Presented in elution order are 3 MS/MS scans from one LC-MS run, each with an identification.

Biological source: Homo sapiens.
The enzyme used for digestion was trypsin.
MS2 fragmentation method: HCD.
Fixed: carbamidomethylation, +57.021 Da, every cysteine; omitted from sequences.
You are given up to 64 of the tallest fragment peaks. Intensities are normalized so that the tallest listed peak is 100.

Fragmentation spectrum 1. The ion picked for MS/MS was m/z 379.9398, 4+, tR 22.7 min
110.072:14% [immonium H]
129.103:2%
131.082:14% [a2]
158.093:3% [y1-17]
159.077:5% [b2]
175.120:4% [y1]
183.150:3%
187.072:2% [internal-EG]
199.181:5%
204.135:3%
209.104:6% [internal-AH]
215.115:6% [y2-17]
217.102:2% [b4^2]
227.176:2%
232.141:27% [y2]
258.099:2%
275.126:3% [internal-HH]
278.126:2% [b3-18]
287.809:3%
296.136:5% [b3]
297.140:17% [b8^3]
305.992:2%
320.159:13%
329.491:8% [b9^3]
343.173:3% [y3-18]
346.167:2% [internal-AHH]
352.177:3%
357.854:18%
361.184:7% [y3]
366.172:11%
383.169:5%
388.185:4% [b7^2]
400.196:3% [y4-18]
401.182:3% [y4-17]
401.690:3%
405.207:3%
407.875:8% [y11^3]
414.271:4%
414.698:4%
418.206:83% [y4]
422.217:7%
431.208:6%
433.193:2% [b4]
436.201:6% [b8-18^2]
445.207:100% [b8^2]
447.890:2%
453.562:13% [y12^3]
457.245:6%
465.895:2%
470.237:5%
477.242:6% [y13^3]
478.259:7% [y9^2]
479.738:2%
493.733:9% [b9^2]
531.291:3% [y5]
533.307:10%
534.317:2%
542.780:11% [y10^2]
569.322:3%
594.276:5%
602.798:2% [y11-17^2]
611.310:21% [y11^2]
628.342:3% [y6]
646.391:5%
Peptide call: SAHHEGRNPLGEGR (confidence 0.99)

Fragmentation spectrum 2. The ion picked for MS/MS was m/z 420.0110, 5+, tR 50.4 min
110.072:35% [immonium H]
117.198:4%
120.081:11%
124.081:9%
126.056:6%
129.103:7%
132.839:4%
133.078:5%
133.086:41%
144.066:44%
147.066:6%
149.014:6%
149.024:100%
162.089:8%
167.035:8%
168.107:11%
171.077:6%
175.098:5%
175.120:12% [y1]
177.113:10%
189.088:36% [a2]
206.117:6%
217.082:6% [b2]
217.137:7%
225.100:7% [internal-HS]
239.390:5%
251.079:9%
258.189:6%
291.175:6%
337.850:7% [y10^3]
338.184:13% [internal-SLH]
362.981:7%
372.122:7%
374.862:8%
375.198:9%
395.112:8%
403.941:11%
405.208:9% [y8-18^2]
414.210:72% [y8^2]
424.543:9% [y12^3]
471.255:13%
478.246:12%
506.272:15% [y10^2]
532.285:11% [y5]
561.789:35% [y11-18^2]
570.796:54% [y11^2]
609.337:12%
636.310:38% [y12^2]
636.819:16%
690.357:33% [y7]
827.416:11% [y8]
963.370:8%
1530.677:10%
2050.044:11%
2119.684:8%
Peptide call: DTSLHSALMEAIHSAGGKDR (confidence 0.90)

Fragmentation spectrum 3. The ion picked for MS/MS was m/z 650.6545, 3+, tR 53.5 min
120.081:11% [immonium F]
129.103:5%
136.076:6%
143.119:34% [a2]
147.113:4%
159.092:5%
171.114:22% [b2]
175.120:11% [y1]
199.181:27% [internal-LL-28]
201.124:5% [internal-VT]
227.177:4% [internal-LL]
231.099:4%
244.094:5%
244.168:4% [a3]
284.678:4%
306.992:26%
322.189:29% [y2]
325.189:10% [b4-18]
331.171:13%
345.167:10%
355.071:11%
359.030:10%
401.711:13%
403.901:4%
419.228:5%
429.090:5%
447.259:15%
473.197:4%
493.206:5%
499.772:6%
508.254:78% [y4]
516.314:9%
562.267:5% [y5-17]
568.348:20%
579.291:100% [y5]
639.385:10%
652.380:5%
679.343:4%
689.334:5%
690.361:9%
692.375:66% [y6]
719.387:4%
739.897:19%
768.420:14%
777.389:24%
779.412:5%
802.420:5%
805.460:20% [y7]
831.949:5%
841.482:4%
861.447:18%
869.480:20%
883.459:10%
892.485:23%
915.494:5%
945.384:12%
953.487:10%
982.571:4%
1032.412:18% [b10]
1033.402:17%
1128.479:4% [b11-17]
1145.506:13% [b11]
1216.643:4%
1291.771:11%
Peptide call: AVTASNDEEDLLIAGEFR (confidence 0.90)